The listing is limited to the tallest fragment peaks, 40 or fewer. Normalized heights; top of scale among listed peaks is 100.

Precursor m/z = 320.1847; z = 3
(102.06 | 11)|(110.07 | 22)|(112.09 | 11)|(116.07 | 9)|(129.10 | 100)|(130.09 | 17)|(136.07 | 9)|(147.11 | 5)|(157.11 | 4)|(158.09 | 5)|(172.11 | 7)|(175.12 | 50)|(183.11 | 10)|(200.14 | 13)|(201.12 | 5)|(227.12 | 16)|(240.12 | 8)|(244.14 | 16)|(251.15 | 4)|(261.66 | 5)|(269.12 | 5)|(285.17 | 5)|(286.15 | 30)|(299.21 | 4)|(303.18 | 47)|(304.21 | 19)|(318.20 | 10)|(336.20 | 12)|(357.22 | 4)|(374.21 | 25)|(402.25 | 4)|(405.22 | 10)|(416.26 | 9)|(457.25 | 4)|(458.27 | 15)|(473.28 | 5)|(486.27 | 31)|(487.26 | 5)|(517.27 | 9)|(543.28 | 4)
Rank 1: SRIEVAQR (firm, 99%)
Mods: none
Elemental formula: C39H71N15O13
Precursor error: -3.4 ppm
Explained intensity: 47%
Bond coverage: 6 of 7
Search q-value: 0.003
Organism: Neurospora crassa
Neutral mass: 957.532 Da
Peak identities:
(102.06 | 11) [immonium E]|(110.07 | 22) [unassigned]|(112.09 | 11) [immonium R-NH3]|(116.07 | 9) [unassigned]|(129.10 | 100) [unassigned]|(130.09 | 17) [unassigned]|(136.07 | 9) [unassigned]|(147.11 | 5) [unassigned]|(157.11 | 4) [y1-H2O]|(158.09 | 5) [y1-NH3]|(172.11 | 7) [unassigned]|(175.12 | 50) [y1]|(183.11 | 10) [unassigned]|(200.14 | 13) [unassigned]|(201.12 | 5) [unassigned]|(227.12 | 16) [b2-NH3]|(240.12 | 8) [unassigned]|(244.14 | 16) [b2]|(251.15 | 4) [unassigned]|(261.66 | 5) [unassigned]|(269.12 | 5) [unassigned]|(285.17 | 5) [y2-H2O]|(286.15 | 30) [y2-NH3]|(299.21 | 4) [unassigned]|(303.18 | 47) [y2]|(304.21 | 19) [unassigned]|(318.20 | 10) [unassigned]|(336.20 | 12) [unassigned]|(357.22 | 4) [b3]|(374.21 | 25) [y3]|(402.25 | 4) [unassigned]|(405.22 | 10) [unassigned]|(416.26 | 9) [unassigned]|(457.25 | 4) [unassigned]|(458.27 | 15) [a4]|(473.28 | 5) [y4]|(486.27 | 31) [b4]|(487.26 | 5) [unassigned]|(517.27 | 9) [unassigned]|(543.28 | 4) [unassigned]

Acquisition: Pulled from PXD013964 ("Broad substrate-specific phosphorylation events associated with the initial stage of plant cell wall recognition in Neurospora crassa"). Organism(s): Neurospora crassa. Sample details: strain: FGSC 2489; genotype: wild type; medium: Vogel's salts, pre-grown on 2% sucrose; treatment: glucomannodextrins; dose: 2 mM; time: 2 minute. The digesting enzyme was trypsin. Run on Q Exactive.